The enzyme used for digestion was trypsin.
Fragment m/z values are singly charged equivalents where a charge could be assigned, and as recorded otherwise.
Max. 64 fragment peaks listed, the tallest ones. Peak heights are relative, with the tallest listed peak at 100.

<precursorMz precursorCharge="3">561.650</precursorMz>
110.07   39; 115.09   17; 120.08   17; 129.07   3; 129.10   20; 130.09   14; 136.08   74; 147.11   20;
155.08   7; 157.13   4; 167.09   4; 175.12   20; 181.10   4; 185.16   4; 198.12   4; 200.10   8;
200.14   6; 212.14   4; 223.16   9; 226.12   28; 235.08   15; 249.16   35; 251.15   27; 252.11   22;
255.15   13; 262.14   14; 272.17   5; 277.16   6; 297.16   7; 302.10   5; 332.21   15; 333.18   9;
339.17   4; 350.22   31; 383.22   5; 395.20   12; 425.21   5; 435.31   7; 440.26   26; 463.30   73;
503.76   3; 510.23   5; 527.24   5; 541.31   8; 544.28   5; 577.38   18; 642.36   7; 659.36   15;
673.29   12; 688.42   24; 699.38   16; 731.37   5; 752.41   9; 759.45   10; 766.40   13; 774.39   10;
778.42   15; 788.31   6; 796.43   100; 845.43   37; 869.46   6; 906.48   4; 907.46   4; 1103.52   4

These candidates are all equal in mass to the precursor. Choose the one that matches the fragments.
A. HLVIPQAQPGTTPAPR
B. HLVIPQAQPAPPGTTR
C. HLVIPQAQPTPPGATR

Answer: A
b and y ions with a match: 12 for A, 8 for B and 8 for C.

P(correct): 0.99
Explained peaks: 110.07 is immonium H | 155.08 is int(PG) | 175.12 is y(1) | 198.12 is int(PQ-CO) | 200.10 is int(QA) | 223.16 is a(2) | 226.12 is int(PQ) | 251.15 is b(2) | 255.15 is y(2)-NH3 | 272.17 is y(2) | 297.16 is int(PQA) | 332.21 is b(3)-H2O | 350.22 is b(3) | 425.21 is int(PQAQ) | 435.31 is a(4) | 440.26 is y(4) | 463.30 is b(4) | 541.31 is y(5) | 642.36 is y(6) | 688.42 is b(6) | 699.38 is y(7) | 759.45 is b(7) | 778.42 is y(8)-H2O | 796.43 is y(8) | 906.48 is y(9)-H2O | 907.46 is y(9)-NH3